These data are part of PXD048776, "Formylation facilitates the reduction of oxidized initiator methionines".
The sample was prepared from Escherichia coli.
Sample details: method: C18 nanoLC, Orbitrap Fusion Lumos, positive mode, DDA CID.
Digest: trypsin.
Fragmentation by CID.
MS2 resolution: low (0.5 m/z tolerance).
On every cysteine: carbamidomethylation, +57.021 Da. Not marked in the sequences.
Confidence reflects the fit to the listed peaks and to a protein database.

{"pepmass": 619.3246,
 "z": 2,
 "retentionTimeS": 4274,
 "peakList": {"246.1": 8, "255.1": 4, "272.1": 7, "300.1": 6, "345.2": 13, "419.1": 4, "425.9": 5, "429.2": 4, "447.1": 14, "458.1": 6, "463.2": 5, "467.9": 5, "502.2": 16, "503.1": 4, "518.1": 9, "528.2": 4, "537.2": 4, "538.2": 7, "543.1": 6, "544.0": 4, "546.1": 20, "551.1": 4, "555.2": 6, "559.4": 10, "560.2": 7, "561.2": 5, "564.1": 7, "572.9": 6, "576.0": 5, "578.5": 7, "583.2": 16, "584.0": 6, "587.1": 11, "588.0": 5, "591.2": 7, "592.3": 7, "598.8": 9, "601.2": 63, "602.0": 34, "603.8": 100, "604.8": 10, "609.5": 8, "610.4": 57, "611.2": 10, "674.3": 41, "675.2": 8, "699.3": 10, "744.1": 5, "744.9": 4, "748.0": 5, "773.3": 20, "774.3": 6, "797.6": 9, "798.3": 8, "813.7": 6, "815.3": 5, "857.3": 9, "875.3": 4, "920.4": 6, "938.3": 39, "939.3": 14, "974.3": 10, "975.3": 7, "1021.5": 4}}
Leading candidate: ESTFVDTLVAR
Match confidence: 0.99
PTMs: none
Formula: C54H88N14O19
Precursor error: -0.3 ppm
Intensity explained: 34%
Cleavages seen: 8 of 10
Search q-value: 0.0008
Organism: Escherichia coli
Residues whose order the peaks leave open: E1-S2, A10-R11
Ion assignments: 246.1 y2+, 300.1 b3-H2O+, 345.2 y3+, 447.1 b4-H2O+, 458.1 y4+, 502.2 y9-H2O++, 546.1 b5-H2O+, 559.4 y5+, 564.1 b5+, 610.4 parent-H2O++, 674.3 y6+, 675.2 y6+ isotope, 773.3 y7+, 774.3 y7+ isotope, 875.3 b8-H2O+, 920.4 y8+, 974.3 b9-H2O+, 975.3 b9-H2O+ isotope, 1021.5 y9+